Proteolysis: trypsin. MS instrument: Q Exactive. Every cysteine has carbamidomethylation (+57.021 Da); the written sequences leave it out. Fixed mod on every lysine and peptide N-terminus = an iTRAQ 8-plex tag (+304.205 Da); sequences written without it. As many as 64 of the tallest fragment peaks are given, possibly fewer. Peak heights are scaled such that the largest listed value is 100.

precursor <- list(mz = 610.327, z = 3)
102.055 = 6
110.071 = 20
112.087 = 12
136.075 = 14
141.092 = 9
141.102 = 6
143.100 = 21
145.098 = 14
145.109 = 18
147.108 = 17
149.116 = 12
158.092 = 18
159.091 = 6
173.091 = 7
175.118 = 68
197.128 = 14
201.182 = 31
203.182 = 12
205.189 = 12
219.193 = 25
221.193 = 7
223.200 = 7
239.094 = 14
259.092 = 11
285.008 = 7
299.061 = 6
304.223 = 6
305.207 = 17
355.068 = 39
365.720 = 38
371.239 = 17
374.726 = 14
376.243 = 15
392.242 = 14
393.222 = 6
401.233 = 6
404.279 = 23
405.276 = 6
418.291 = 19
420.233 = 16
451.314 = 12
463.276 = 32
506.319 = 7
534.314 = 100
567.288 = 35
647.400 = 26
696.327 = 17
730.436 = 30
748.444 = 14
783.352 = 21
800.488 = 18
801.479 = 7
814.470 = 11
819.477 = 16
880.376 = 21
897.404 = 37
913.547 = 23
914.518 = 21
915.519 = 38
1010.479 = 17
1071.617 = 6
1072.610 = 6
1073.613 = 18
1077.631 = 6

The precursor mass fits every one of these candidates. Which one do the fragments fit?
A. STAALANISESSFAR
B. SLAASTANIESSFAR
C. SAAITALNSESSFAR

C, SAAITALNSESSFAR. Matched b and y ions stand at 9 for A, 6 for B and 13 for C.

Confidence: confident
Assigned peaks: 175.12 -> y1 | 393.22 -> y3 | 567.29 -> y5 | 696.33 -> y6 | 783.35 -> y7 | 897.40 -> y8 | 1010.48 -> y9 | 392.24 -> b1 | 463.28 -> b2 | 534.31 -> b3 | 647.40 -> b4 | 748.44 -> b5 | 819.48 -> b6 | 158.09 -> y1-NH3 | 880.38 -> y8-NH3 | 730.44 -> b5-H2O | 801.48 -> b6-H2O | 506.32 -> a3 | 173.09 -> internal TA | 102.06 -> imm(E) | 112.09 -> imm(R-NH3)